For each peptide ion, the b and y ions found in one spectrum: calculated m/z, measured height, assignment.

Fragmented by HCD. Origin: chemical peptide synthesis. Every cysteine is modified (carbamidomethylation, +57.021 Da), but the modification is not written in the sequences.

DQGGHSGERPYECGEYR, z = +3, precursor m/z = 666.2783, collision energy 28
[175.119, 8%] [y1]
[244.093, 18%] [b2]
[301.114, 5%] [b3]
[338.182, 31%] [y2]
[358.136, 3%] [b4]
[462.700, 5%] [b9(2+)]
[495.195, 5%] [b5]
[524.246, 3%] [y4]
[582.227, 3%] [b6]
[615.272, 3%] [y9(2+)]
[679.793, 3%] [y10(2+)]
[684.277, 5%] [y5]
[708.304, 26%] [y11(2+)]
[751.820, 59%] [y12(2+)]
[813.320, 3%] [y6]
[820.350, 18%] [y13(2+)]
[830.326, 18%] [b15(2+)]
[848.860, 18%] [y14(2+)]
[877.371, 100%] [y15(2+)]
[1073.436, 5%] [y8]

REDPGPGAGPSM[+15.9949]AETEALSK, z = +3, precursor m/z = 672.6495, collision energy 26
[147.113, 4%] [y1]
[234.145, 17%] [y2]
[286.151, 3%] [b2]
[326.656, 4%] [b6(2+)]
[347.229, 6%] [y3]
[355.167, 25%] [b7(2+)]
[390.685, 25%] [b8(2+)]
[401.178, 37%] [b3]
[418.266, 8%] [y4]
[419.196, 19%] [b9(2+)]
[467.723, 3%] [b10(2+)]
[498.231, 8%] [b4]
[511.239, 10%] [b11(2+)]
[547.309, 4%] [y5]
[555.252, 32%] [b5]
[584.756, 9%] [b12(2+)]
[590.282, 100%] [y11(2+)]
[618.792, 65%] [y12(2+)]
[620.275, 12%] [b13(2+)]
[648.356, 20%] [y6]
[654.311, 12%] [y13(2+)]
[684.796, 5%] [b14(2+)]
[709.326, 34%] [b7]
[731.348, 17%] [y15(2+)]
[735.320, 2%] [b15(2+)]
[759.859, 3%] [y16(2+)]
[777.399, 26%] [y7]
[780.363, 62%] [b8]
[799.841, 5%] [b16(2+)]
[808.385, 18%] [y17(2+)]
[835.360, 9%] [b17(2+)]
[837.385, 77%] [b9]
[848.436, 40%] [y8]
[891.902, 5%] [b18(2+)]
[935.418, 3%] [b19(2+)]
[995.471, 15%] [y9]
[1021.470, 6%] [b11]
[1082.503, 13%] [y10]
[1168.505, 1%] [b12]
[1179.556, 22%] [y11]
[1236.578, 15%] [y12]
[1307.615, 1%] [y13]
[1364.636, 1%] [y14]

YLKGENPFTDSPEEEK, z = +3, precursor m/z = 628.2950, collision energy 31
[147.113, 20%] [y1]
[276.155, 11%] [y2]
[277.155, 18%] [b2]
[316.150, 16%] [y5(2+)]
[401.708, 19%] [b7(2+)]
[405.198, 9%] [y3]
[475.243, 4%] [b8(2+)]
[534.241, 8%] [y4]
[589.764, 20%] [y10(2+)]
[591.314, 6%] [b5]
[631.293, 64%] [y5]
[705.357, 41%] [b6]
[718.325, 77%] [y6]
[802.409, 8%] [b7]
[803.865, 11%] [y14(2+)]
[804.365, 5%] [b14(2+)]
[833.352, 77%] [y7]
[934.400, 100%] [y8]
[949.478, 25%] [b8]
[1081.468, 13%] [y9]
[1178.521, 11%] [y10]

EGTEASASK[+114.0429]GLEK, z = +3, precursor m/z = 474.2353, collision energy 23
[147.113, 8%] [y1]
[187.071, 2%] [b2]
[276.155, 7%] [y2]
[288.119, 2%] [b3]
[344.703, 14%] [y5(2+)]
[388.219, 36%] [y6(2+)]
[389.239, 4%] [y3]
[423.738, 30%] [y7(2+)]
[446.261, 36%] [y4]
[467.254, 82%] [y8(2+)]
[502.772, 100%] [y9(2+)]
[567.293, 22%] [y10(2+)]
[575.231, 1%] [b6]
[617.817, 14%] [y11(2+)]
[646.328, 7%] [y12(2+)]
[688.399, 4%] [y5]
[775.431, 12%] [y6]
[846.468, 4%] [y7]
[933.500, 3%] [y8]

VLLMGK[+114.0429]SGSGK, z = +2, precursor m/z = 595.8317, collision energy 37
[147.113, 9%] [y1]
[204.134, 9%] [y2]
[213.160, 99%] [b2]
[291.166, 9%] [y3]
[326.244, 18%] [b3]
[348.188, 20%] [y4]
[433.213, 5%] [y8(2+)]
[435.220, 50%] [y5]
[489.755, 6%] [y9(2+)]
[677.358, 18%] [y6]
[734.379, 100%] [y7]
[865.420, 100%] [y8]
[978.504, 72%] [y9]
[1091.588, 9%] [y10]

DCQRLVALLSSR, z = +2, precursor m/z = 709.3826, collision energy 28
[175.119, 5%] [y1]
[262.151, 1%] [y2]
[276.065, 1%] [b2]
[349.183, 2%] [y3]
[462.267, 2%] [y4]
[478.753, 1%] [b8(2+)]
[535.295, 1%] [b9(2+)]
[560.225, 2%] [b4]
[571.854, 2%] [y10(2+)]
[575.351, 2%] [y5]
[646.388, 6%] [y6]
[651.869, 100%] [y11(2+)]
[745.457, 4%] [y7]
[772.377, 2%] [b6]
[843.414, 2%] [b7]
[858.541, 4%] [y8]
[956.498, 4%] [b8]
[1069.582, 3%] [b9]
[1156.614, 1%] [b10]
[1243.646, 3%] [b11]

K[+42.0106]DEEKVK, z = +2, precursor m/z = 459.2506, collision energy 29
[147.113, 97%] [y1]
[246.181, 22%] [y2]
[286.140, 74%] [b2]
[415.182, 12%] [b3]
[503.319, 15%] [y4]
[544.225, 17%] [b4]
[632.361, 64%] [y5]
[672.320, 13%] [b5]
[747.388, 100%] [y6]
[771.388, 58%] [b6]

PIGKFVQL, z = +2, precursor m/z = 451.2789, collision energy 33
[132.102, 48%] [y1]
[211.144, 44%] [b2]
[260.160, 28%] [y2]
[268.166, 15%] [b3]
[272.168, 3%] [b5(2+)]
[321.702, 14%] [b6(2+)]
[359.229, 10%] [y3]
[385.732, 8%] [b7(2+)]
[396.261, 26%] [b4]
[506.297, 8%] [y4]
[543.329, 32%] [b5]
[634.392, 7%] [y5]
[642.397, 31%] [b6]
[691.414, 100%] [y6]
[770.456, 13%] [b7]
[804.498, 45%] [y7]